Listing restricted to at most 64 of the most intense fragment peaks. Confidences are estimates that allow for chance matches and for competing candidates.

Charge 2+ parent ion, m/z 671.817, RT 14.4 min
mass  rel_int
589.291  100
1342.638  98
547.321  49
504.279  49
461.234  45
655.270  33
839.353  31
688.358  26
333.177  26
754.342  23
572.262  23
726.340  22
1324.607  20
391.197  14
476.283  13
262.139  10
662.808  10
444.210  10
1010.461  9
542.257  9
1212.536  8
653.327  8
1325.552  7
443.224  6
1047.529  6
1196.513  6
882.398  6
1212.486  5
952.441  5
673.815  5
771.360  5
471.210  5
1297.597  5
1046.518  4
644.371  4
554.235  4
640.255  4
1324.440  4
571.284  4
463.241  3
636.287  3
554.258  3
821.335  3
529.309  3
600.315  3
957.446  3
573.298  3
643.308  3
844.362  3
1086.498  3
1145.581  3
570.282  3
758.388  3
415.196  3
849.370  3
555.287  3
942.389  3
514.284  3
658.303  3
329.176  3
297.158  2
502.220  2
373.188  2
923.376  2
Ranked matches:
  KFDLC[Trioxidation]VQQADK - probable
Molecular formula: C56H91N15O21S
Theoretical neutral mass: 1341.6235 Da
Protein: Tetratricopeptide TPR_2 repeat protein (Amuc_0544, B2UP12)
Position in protein: 429-439
Stretches of unproven order: K1-D3
Peak assignments: [(589.291, "y5"), (504.279, "b4"), (461.234, "y4"), (655.270, "b5"), (839.353, "y7"), (688.358, "y6"), (333.177, "y3"), (754.342, "b6"), (572.262, "y5-NH3"), (391.197, "b3"), (476.283, "a4"), (262.139, "y2"), (662.808, "precursor-H2O²⁺"), (444.210, "y4-NH3"), (1010.461, "b8"), (443.224, "y4-H2O"), (1196.513, "b10"), (882.398, "b7"), (952.441, "y8"), (571.284, "y5-H2O"), (821.335, "y7-H2O"), (373.188, "b3-H2O")]

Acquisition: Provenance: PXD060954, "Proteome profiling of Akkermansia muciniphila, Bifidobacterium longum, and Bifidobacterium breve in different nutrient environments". Sample origin: Akkermansia muciniphila ATCC BAA-835. Experimental condition: strain: ATCC BAA-835; treatment: monoculture; medium: BHI base medium; material: cell pellet; time: 24 h. The peptides result from digestion with trypsin. MS instrument: timsTOF Pro.